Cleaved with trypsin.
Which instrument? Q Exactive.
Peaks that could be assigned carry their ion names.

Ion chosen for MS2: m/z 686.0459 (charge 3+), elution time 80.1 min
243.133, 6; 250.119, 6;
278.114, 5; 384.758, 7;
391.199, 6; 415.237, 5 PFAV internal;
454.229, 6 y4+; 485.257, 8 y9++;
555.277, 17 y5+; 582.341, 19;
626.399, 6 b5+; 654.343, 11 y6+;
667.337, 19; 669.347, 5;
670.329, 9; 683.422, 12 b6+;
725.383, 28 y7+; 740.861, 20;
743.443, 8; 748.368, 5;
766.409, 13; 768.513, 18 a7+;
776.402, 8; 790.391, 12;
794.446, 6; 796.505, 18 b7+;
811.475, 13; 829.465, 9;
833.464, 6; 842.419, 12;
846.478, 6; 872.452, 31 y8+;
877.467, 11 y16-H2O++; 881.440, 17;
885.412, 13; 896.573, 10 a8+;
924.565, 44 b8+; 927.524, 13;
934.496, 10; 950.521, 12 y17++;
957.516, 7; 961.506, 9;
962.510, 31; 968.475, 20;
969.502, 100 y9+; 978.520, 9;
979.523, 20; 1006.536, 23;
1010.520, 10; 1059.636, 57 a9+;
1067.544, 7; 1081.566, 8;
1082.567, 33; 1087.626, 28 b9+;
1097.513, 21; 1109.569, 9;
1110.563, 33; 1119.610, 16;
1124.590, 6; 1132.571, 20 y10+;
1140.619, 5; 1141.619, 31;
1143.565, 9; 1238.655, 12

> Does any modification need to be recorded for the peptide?
No reportable modification.

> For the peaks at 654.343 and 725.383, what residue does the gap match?
Peak-to-peak difference 71.040; matches alanine (A), residue mass 71.037.

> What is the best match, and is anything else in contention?
1. RKVLEGLQYPFAVTSYGK (0.99)